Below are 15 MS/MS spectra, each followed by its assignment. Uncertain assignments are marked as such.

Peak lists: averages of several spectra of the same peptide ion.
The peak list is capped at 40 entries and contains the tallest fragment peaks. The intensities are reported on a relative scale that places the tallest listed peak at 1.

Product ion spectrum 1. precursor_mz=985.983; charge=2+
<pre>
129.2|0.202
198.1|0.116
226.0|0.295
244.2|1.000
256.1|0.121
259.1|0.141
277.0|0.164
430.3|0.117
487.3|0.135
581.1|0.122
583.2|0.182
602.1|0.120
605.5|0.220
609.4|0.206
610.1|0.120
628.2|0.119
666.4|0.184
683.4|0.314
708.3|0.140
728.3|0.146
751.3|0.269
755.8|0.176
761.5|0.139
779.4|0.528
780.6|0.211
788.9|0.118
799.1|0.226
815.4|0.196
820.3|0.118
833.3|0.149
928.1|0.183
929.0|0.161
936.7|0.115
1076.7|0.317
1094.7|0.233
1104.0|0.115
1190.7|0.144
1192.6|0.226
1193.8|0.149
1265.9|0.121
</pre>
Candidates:
1. LSSSPHGIPTGSS[Phospho]PVGSVPK - 75%
2. LSSSPHGIPTGS[Phospho]SPVGSVPK - 10%
3. anything else - 15%
The fragments leave the site open.
Matched peaks, assuming the first: 129.2 (y1-H2O), 244.2 (y2), 430.3 (y4), 487.3 (y5), 609.4 (b6), 666.4 (b7), 683.4 (y7), 761.5 (b8-H2O), 779.4 (b8), 780.6 (b8 iso1), 799.1 (y16++), 833.3 (y8-NH3 or y17-H2O++), 1094.7 (y12-H3PO4), 1190.7 (b13-H3PO4), 1192.6 (y12), 1193.8 (y12 iso1)

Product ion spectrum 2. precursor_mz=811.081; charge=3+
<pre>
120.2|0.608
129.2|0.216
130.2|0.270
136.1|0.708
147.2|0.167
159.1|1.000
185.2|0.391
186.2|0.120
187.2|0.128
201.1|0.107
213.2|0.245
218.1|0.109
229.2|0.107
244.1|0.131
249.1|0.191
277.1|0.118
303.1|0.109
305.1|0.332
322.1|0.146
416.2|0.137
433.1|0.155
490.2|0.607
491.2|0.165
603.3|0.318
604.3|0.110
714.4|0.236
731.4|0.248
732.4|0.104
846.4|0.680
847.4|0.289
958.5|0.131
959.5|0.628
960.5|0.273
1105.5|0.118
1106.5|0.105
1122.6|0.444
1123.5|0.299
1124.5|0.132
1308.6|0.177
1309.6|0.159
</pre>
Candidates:
1. LVSNTFLNSFWYLDQLGQSAK - 99%
Matched peaks: 120.2 (immonium F), 136.1 (immonium Y), 147.2 (y1), 159.1 (immonium W), 185.2 (a2), 201.1 (y2-NH3), 213.2 (b2), 218.1 (y2), 305.1 (y3), 416.2 (y4-NH3), 433.1 (y4), 490.2 (y5), 491.2 (y5 iso1), 603.3 (y6), 604.3 (y6 iso1), 714.4 (y7-NH3), 731.4 (y7), 732.4 (y7 iso1), 846.4 (y8), 847.4 (y8 iso1), 958.5 (b9-H2O), 959.5 (y9), 960.5 (y9 iso1), 1105.5 (b10-H2O or y10-NH3), 1122.6 (y10), 1308.6 (y11)

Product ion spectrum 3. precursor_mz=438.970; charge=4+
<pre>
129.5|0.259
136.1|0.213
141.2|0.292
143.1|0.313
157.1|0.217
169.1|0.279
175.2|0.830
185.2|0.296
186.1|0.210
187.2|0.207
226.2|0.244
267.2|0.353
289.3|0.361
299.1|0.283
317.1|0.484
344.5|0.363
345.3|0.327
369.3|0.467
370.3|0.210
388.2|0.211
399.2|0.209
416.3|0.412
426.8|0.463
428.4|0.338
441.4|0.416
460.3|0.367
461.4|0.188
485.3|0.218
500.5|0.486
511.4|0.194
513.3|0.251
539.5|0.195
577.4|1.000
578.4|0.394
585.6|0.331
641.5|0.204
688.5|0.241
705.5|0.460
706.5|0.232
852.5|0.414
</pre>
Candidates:
1. NSN[Deamidated]VPAGLFFQHAGHR - 55%
2. N[Deamidated]SNVPAGLFFQHAGHR - 45%
The fragments leave the site open.
Matched peaks, assuming the first: 157.1 (y1-H2O or y2++), 175.2 (y1), 185.2 (y3++ or b2-NH3), 289.3 (a3 or y5++), 299.1 (b3-H2O), 317.1 (b3), 369.3 (y3), 388.2 (a4), 399.2 (b4-NH3), 416.3 (b4), 426.8 (y7++), 485.3 (a5), 500.5 (y8++), 513.3 (b5), 577.4 (y5), 578.4 (y5 iso1), 585.6 (y10++), 641.5 (b7), 688.5 (y6-NH3), 705.5 (y6), 706.5 (y6 iso1), 852.5 (y7)

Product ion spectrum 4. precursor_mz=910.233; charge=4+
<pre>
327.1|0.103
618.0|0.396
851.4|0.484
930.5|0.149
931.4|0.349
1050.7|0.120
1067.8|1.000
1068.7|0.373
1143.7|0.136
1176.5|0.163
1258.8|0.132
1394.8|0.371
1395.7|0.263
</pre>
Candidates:
1. LVSFHPVAPTQGAQASTSEVHVHNLVIEQSLVSR - 60%
2. anything else - 40%
Matched peaks: 618.0 (b12++), 851.4 (b8), 930.5 (b9-H2O or y16++), 931.4 (y8), 1067.8 (y19++), 1143.7 (y10), 1394.8 (y12), 1395.7 (y12 iso1)

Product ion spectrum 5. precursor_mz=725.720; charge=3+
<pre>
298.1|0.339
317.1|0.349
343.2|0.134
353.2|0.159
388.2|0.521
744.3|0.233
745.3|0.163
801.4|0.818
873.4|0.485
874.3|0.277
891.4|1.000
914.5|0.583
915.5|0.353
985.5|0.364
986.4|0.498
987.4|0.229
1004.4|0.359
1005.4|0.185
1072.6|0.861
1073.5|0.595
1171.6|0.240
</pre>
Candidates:
1. QDAAAGTFELVSALVWQAVAK - 90%
Matched peaks: 298.1 (b3-NH3), 317.1 (y3), 388.2 (y4), 744.3 (b8-H2O), 801.4 (y7), 873.4 (b9-H2O), 891.4 (b9), 914.5 (y8), 915.5 (y8 iso1), 985.5 (y9), 986.4 (b10-H2O), 987.4 (b10-H2O iso1), 1004.4 (b10), 1005.4 (b10 iso1), 1072.6 (y10), 1073.5 (y10 iso1), 1171.6 (y11)

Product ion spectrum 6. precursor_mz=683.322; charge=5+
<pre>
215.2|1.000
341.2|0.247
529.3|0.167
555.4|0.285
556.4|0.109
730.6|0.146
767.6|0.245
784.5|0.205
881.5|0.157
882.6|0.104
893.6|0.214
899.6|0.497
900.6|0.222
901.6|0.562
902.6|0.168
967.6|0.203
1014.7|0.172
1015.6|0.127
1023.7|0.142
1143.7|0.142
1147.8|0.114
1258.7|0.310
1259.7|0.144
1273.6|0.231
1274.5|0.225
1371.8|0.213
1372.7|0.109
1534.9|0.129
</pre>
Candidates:
1. LELINGGMC[Carbamidomethyl]MHDEAAVHYIDMIDQTTLGHK - 90%
Matched peaks: 215.2 (a2), 341.2 (y3), 555.4 (y5), 556.4 (y5 iso1), 767.6 (y7-NH3), 784.5 (y7), 881.5 (y8-H2O), 899.6 (y8), 900.6 (y8 iso1), 1143.7 (y10), 1147.8 (y20++), 1258.7 (y11), 1259.7 (y11 iso1), 1371.8 (y12), 1372.7 (y12 iso1), 1534.9 (y13)

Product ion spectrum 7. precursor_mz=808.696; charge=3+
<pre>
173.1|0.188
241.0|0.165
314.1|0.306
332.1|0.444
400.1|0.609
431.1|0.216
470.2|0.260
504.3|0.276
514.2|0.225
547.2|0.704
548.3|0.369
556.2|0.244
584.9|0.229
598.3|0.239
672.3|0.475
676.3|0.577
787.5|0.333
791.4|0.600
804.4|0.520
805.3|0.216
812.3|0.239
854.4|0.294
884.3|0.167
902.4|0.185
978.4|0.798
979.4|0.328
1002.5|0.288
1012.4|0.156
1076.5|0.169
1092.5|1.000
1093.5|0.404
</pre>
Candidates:
1. PSM[Oxidation]LDASPSQSSQNSSQEFQPR - 90%
Matched peaks: 314.1 (b3-H2O), 332.1 (b3), 400.1 (y3), 547.2 (y4), 676.3 (y5), 804.4 (y6), 854.4 (y15++), 884.3 (b9-H2O), 902.4 (b9), 978.4 (y8), 979.4 (y8 iso1), 1012.4 (b10-H2O), 1092.5 (y9), 1093.5 (y9 iso1)

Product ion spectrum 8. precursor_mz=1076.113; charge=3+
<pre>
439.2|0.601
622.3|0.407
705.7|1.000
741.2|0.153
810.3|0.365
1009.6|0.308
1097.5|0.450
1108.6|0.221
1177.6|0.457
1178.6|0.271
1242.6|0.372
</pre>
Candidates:
1. M[Oxidation]YQGAGADMGGSGGMDEDAPAGSGGPGPKIEEVD - 25%
2. MYQGAGADMGGSGGM[Oxidation]DEDAPAGSGGPGPKIEEVD - 20%
3. MYQGAGADM[Oxidation]GGSGGMDEDAPAGSGGPGPKIEEVD - 15%
4. anything else - 40%
The fragments leave the site open.
Matched peaks, assuming the first: 439.2 (b3), 705.7 (y15++), 741.2 (y16++), 810.3 (b8), 1097.5 (y11)

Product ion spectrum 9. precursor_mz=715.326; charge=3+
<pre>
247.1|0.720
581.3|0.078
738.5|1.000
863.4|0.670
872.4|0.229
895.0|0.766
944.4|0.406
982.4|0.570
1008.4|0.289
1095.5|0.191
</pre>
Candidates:
1. QYETM[Oxidation]VVLRPDM[Oxidation]SEEER - 60%
2. anything else - 40%
Matched peaks: 738.5 (y12++), 1008.4 (y8)

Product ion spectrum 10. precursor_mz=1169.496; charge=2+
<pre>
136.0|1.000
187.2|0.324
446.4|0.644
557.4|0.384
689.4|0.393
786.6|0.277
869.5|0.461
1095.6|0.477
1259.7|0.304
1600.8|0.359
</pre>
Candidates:
1. M[Oxidation]QEHFEDFYEDIYEELGK - 60%
2. anything else - 40%
Matched peaks: 136.0 (immonium Y), 187.2 (y2-NH3), 446.4 (y4), 557.4 (y5-H2O), 689.4 (b5), 1095.6 (y9), 1600.8 (b12)

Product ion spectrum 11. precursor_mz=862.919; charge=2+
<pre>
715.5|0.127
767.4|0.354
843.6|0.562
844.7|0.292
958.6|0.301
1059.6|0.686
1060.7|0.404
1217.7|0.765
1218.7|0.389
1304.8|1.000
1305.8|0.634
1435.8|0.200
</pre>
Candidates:
1. MSAMSSATDNAIELRK - 90%
Organism: Zea mays
Matched peaks: 767.4 (b8), 843.6 (y7), 844.7 (y7 iso1), 958.6 (y8), 1059.6 (y9), 1060.7 (y9 iso1), 1217.7 (y11), 1218.7 (y11 iso1), 1304.8 (y12), 1305.8 (y12 iso1), 1435.8 (y13)

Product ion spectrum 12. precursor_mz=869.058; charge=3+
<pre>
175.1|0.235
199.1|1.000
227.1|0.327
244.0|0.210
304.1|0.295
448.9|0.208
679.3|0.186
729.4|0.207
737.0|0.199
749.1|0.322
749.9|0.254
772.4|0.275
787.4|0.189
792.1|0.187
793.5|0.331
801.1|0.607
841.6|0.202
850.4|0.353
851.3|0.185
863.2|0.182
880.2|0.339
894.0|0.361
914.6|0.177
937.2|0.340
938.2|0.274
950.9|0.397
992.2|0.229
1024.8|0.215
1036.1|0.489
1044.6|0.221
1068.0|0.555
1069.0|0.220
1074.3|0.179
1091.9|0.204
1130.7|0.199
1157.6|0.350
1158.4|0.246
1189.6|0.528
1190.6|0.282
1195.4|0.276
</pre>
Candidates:
1. LIDQ[Deamidated]SM[Oxidation]NSVGSHSGTHGSNVFEER - 80%
2. LIDQSM[Oxidation]N[Deamidated]SVGSHSGTHGSNVFEER - 20%
The fragments leave the site open.
Matched peaks, assuming the first: 175.1 (y1), 199.1 (a2), 227.1 (b2), 304.1 (y2), 679.3 (y5), 772.4 (y14++), 793.5 (y6), 801.1 (y15++), 841.6 (y16-H2O++), 850.4 (y16++), 880.2 (y7), 894.0 (y17++), 937.2 (y8), 950.9 (y18++), 1024.8 (y19++), 1068.0 (y20++), 1074.3 (y9)

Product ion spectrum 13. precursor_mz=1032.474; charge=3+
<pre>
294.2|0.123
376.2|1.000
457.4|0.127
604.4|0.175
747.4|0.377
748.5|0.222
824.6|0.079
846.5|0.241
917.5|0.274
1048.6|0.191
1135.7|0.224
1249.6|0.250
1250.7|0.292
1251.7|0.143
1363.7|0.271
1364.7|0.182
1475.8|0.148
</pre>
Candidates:
1. M[Oxidation]DIIDLEDETIDAEILN[Deamidated]SMAVSNDHFK - 75%
2. M[Oxidation]DIIDLEDETIDAEILNSMAVSN[Deamidated]DHFK - 10%
The fragments leave the site open.
Matched peaks, assuming the first: 294.2 (y2), 376.2 (b3), 604.4 (b5), 747.4 (y6), 748.5 (y6 iso1), 846.5 (y7 or b7), 917.5 (y8), 1048.6 (y9), 1135.7 (y10), 1250.7 (y11), 1251.7 (y11 iso1), 1363.7 (y12), 1364.7 (y12 iso1)

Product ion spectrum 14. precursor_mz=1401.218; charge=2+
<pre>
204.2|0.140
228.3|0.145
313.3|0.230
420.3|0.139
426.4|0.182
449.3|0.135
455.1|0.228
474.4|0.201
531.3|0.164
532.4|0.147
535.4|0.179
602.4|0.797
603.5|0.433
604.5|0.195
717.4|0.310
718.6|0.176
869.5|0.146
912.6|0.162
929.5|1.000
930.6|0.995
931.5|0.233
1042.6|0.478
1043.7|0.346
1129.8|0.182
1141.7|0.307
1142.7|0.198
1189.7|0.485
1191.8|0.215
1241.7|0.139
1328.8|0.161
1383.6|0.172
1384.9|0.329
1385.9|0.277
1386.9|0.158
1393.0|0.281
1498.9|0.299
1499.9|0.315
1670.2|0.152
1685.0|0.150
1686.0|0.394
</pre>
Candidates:
1. LGGLIGYDNTLWNGSVVLPDDAPMRK - 90%
Organism: Zea mays
Matched peaks: 228.3 (b3), 313.3 (a4), 426.4 (a5), 531.3 (y4), 602.4 (y5), 717.4 (y6), 718.6 (y6 iso1), 929.5 (y8), 1042.6 (y9), 1043.7 (y9 iso1), 1141.7 (y10), 1142.7 (y10 iso1), 1384.9 (y13), 1385.9 (y13 iso1), 1498.9 (y14), 1499.9 (y14 iso1), 1685.0 (y15)

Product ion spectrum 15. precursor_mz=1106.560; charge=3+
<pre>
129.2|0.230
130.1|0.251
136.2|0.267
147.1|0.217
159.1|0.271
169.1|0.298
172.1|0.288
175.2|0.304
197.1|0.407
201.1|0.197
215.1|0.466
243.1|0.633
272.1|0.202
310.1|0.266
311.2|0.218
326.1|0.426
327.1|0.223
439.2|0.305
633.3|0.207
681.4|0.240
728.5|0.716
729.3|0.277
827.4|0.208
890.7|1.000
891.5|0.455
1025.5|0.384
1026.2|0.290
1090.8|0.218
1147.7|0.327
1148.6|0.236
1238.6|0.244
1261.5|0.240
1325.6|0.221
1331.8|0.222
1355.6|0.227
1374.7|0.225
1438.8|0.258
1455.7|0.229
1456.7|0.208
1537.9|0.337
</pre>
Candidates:
1. NGAPVEINQVLN[Deamidated]N[Deamidated]GLLVDPHDQNAIADALYK - 30%
2. NGAPVEIN[Deamidated]QVLNN[Deamidated]GLLVDPHDQNAIADALYK - 15%
3. NGAPVEIN[Deamidated]Q[Deamidated]VLNNGLLVDPHDQNAIADALYK - 10%
4. NGAPVEINQVLNN[Deamidated]GLLVDPHDQN[Deamidated]AIADALYK - 10%
5. anything else - 35%
The fragments leave the site open.
Matched peaks, assuming the first: 129.2 (y1-H2O), 130.1 (y1-NH3), 136.2 (immonium Y), 147.1 (y1), 172.1 (b2), 215.1 (a3), 243.1 (b3), 310.1 (y2), 439.2 (b5), 681.4 (b7), 728.5 (y20+++ or y13++), 1025.5 (y19-H2O++ or y28+++), 1355.6 (b26++), 1438.8 (y13-NH3), 1455.7 (y13), 1456.7 (y13 iso1)

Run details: Taxon: Zea mays. Fragmentation was done with HCD. Expect fragment mass errors of up to 0.5 m/z.